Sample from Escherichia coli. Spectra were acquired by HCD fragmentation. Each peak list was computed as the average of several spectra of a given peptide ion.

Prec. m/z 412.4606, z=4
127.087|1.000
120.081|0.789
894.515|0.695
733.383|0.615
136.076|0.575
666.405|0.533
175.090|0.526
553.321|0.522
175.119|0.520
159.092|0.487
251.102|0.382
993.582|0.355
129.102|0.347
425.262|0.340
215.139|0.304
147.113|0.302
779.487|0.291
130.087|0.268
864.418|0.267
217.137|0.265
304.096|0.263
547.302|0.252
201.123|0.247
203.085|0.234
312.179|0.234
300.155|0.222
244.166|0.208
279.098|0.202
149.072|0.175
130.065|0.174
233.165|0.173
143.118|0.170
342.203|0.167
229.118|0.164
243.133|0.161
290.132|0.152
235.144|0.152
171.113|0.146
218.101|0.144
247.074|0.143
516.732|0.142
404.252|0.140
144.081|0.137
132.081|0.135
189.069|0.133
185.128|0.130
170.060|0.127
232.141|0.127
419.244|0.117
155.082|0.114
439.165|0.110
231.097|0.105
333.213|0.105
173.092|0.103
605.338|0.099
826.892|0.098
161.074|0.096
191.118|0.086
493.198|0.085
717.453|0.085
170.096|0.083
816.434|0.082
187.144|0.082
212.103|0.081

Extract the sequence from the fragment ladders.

The precursor ion (m/z 412.4606, charge 4+) has a neutral mass of 1645.813 Da.

y series, C-terminal residue first, counted from water plus a proton (19.018):
y1 175.119: +156.101 = R
y2 312.179: +137.060 = H
y3 425.262: +113.083 = L/I
y4 553.321: +128.059 = Q
y5 666.405: +113.084 = L/I
y6 779.487: +113.082 = L/I
y7 894.515: +115.028 = D
y8 993.582: +99.067 = V
Subtract the last y ion from the whole peptide (MH+): 653.24 = a stretch of undetermined residues

That gives <653.24>VDLLQLHR; these steps do not settle the rest. Any L could be I.

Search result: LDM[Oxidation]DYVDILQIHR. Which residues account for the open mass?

653.24 Da is LDM[Oxidation]DY, whose residues add up to 653.237.
Whole peptide: calculated 1645.813 Da, measured 1645.813.

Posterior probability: 99%
Peak annotations: immonium Y 136.076, y1 175.119, a2 201.123, b2 229.118, y2 312.179, int. DIL 342.203, y3 425.262, int. DYVD 493.198, y4 553.321, y5 666.405, y6 779.487, y7 894.515, y8 993.582